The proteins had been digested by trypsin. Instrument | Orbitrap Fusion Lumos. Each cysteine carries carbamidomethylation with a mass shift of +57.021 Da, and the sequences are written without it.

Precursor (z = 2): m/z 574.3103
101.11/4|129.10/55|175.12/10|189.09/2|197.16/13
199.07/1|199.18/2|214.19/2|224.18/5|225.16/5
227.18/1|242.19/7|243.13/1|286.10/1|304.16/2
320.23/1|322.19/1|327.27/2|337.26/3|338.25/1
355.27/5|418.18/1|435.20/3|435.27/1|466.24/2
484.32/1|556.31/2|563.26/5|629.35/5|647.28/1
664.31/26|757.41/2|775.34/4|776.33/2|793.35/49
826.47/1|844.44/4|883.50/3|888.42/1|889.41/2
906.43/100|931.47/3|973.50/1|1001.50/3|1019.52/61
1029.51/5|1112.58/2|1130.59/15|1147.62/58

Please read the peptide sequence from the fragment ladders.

The neutral mass calculated from the precursor m/z 574.3103 and charge 2+ is 1146.606 Da.

Starting from water plus a proton (19.018), the y series reads from the C-terminus:
y1 175.12: +156.10 = R
y2 304.16: +129.04 = E
y3 435.20: +131.04 = M
y4 563.26: +128.06 = Q
y5 664.31: +101.05 = T
y6 793.35: +129.04 = E
y7 906.43: +113.08 = L/I
y8 1019.52: +113.09 = L/I
MH+ minus the last y ion: 128.09 = K

b ions, from the N-terminus, starting at a proton (1.007):
b2 242.19: +241.18 = a gap (could be K + L/I, in either order)
b3 355.27: +113.08 = L/I
b4 484.32: +129.05 = E
b(n) 973.50: +489.18 = a gap of unknown composition
From the last b ion up to MH+ less water: 156.10 = R

Peptide: KLIETQMER | calculated mass: 1146.607 Da. The mass differences alone cannot distinguish L from I.

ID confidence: 0.99
Peaks accounted for: 175.12 [y1], 304.16 [y2], 435.20 [y3], 563.26 [y4], 664.31 [y5], 793.35 [y6], 906.43 [y7], 1019.52 [y8], 242.19 [b2], 355.27 [b3], 484.32 [b4], 973.50 [b8], 418.18 [y3-NH3], 647.28 [y5-NH3], 775.34 [y6-H2O], 776.33 [y6-NH3], 888.42 [y7-H2O], 889.41 [y7-NH3], 1001.50 [y8-H2O], 224.18 [b2-H2O], 225.16 [b2-NH3], 337.26 [b3-H2O], 338.25 [b3-NH3], 101.11 [a1], 214.19 [a2], 327.27 [a3], 1147.62 [precursor], 199.18 [LI-CO internal], 227.18 [LI internal], 243.13 [IE internal]